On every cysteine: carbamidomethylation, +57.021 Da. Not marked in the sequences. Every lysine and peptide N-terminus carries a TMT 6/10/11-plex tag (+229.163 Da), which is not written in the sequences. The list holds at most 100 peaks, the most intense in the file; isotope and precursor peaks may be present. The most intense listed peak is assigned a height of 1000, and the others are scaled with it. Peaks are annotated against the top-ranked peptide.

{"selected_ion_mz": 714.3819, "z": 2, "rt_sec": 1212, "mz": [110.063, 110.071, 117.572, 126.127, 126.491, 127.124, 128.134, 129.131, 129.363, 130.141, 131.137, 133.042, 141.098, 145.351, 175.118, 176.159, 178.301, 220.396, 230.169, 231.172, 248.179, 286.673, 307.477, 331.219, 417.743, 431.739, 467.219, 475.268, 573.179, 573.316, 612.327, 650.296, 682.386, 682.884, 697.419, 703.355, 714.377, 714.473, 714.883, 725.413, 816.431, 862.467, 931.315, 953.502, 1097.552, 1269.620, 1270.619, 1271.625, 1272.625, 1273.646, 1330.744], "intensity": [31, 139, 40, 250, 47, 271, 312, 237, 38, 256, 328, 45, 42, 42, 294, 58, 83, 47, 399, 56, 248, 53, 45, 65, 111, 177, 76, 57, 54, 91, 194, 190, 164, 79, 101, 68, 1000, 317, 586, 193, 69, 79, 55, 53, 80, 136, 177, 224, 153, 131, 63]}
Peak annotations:
| m/z | ion |
|---|---|
| 714.38 | precursor^2 |
| 714.88 | precursor^2 isotope |
| 230.17 | whole tag |
| 131.14 | reporter |
| 128.13 | reporter |
| 175.12 | y1 |
| 127.12 | reporter |
| 130.14 | reporter |
| 126.13 | reporter |
| 129.13 | reporter |
| 612.33 | b4 |
| 725.41 | b5 |
| 431.74 | b6^2 |
| 110.07 | H immonium |
| 697.42 | a5 |
| 1097.55 | y9 |
| 862.47 | b6 |
| 467.22 | y3 |
| 816.43 | y6 |
| 703.36 | y5 |
| 331.22 | b1 |
| 475.27 | b3 |
| 231.17 | whole tag isotope |
| 953.50 | y7 |
Sequence: TGSHIHVYER [0.99]
Calculated monoisotopic mass: 1426.7520 Da
Precursor mass error: -1.9 ppm
Matched intensity: 66%
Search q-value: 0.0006
From protein: GPI alpha-1,2-mannosyltransferase 3 (Pigb, Q9JJQ0)
Residues: 522-531
Organism: Mus musculus
Measured neutral mass: 1426.749 Da
Order not fixed by the main ion series: G2-S3, Y8-E9

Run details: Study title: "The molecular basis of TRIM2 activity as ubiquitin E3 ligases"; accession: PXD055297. Organisms in this study: Homo sapiens and Mus musculus. Conditions of this sample: method: TMT isobaric labelling, high pH reversed-phase fractionation, nanoLC-MS/MS DDA; fraction: fraction 7. The peptides come from proteins digested with trypsin. Tandem mass spectra were obtained by HCD.